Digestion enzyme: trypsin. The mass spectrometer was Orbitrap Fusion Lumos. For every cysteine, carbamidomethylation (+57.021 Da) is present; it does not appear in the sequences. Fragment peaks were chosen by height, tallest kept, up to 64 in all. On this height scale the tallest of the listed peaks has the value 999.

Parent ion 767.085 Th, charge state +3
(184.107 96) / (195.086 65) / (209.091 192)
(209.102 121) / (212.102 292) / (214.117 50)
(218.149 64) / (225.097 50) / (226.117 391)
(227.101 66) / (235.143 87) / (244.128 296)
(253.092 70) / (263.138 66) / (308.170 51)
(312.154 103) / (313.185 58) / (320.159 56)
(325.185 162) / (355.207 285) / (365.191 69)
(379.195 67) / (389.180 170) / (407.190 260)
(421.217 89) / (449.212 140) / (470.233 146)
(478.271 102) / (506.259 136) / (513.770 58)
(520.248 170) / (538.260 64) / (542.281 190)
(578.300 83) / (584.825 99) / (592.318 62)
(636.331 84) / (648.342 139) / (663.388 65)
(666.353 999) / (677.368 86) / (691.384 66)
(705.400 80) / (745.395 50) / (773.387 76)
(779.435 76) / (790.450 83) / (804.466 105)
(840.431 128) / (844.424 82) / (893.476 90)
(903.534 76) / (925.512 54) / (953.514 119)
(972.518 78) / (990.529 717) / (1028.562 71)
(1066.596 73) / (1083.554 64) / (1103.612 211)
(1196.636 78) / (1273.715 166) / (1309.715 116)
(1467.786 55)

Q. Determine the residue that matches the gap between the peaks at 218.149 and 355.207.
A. The residue matching the gap of 137.058 is histidine (H), residue mass 137.059.

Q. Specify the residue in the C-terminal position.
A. The residue is lysine (K).

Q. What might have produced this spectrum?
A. DKYVVNLGHGILPNIPVDHAK (confident)

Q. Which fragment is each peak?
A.
y2: 218.149
y3: 355.207
y4: 470.233
y6: 666.353
y7: 779.435
y8: 893.476
y9: 990.529
y10: 1103.612
y12: 1273.715
y14: 1467.786
y19^2+: 1028.562
b2: 244.128
b3: 407.190
b4: 506.259
b9^2+: 513.770
b10: 1083.554
b10^2+: 542.281
b11: 1196.636
b12: 1309.715
y6-H2O: 648.342
y9-H2O: 972.518
b2-H2O: 226.117
b2-NH3: 227.101
b3-H2O: 389.180
a3: 379.195
internal PN-CO: 184.107
internal GH: 195.086
internal HA: 209.102
internal PN: 212.102
internal VN: 214.117
internal DH-CO: 225.097
internal YV-CO: 235.143
internal DH: 253.092
internal YV: 263.138
internal LGH: 308.170
internal PVD: 312.154
internal VVN: 313.185
internal LPN: 325.185
internal LGHG: 365.191
internal PVDH: 449.212
internal PVDHA: 520.248
internal PNIPVD: 636.331

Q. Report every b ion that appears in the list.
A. b2, b3, b4, b9, b10, b11 and b12.

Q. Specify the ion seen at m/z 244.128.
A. The m/z 244.128 peak is b2, meaning the first 2 residues (DK), charge 1+.

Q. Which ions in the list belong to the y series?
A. y2, y3, y4, y6, y7, y8, y9, y10, y12, y14 and y19.

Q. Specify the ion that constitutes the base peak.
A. At m/z 666.353 the ion is y6, which denotes the last 6 residues (PVDHAK), charge 1+.